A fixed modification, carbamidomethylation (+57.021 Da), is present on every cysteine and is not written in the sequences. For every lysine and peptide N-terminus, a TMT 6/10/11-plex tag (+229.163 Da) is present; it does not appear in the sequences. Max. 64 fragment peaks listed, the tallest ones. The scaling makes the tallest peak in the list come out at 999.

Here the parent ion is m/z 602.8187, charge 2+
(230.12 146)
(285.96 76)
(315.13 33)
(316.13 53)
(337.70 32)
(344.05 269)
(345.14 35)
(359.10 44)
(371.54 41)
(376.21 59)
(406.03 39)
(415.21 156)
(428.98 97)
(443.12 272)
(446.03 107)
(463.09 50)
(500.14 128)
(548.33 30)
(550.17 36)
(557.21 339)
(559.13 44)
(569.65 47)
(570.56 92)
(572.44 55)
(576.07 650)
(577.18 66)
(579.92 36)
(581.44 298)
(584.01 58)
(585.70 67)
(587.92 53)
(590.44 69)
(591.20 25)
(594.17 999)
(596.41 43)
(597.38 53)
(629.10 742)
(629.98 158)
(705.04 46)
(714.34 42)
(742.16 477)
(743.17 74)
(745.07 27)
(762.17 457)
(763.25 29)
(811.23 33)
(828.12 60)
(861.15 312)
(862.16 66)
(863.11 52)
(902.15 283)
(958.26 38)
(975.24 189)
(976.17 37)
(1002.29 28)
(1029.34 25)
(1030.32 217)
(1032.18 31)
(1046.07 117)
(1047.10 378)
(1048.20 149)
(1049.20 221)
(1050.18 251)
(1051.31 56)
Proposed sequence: NVGELCQR (confidence 99%)
Modifications: only the fixed ones
Formula: C46[13C]4H86N15[15N]O16S
Calculated monoisotopic mass: 1203.6233 Da
Precursor mass error: -0.4 ppm
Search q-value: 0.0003
Organism: Mus musculus
Residues the ladder does not order: none
Peak assignments: y2-NH3 285.96, a1 316.13, b1 344.05, a2 415.21, b2 443.12, y3-NH3 446.03, y3 463.09, b3 500.14, y4-NH3 559.13, y4 576.07, y4 13C 577.18, prec-H2O^2+ 594.17, b4 629.10, b4 13C 629.98, b5 742.16, b5 13C 743.17, y6-NH3 745.07, y6 762.17, y6 13C 763.25, y7 861.15, y7 13C 862.16, b6 902.15, a7 1002.29, b7 1030.32

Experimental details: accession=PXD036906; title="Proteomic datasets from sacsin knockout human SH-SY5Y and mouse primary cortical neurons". Derived from Mus musculus. Proteolysis: trypsin. The method of fragmentation was CID. MS2 resolution: low (0.5 m/z tolerance).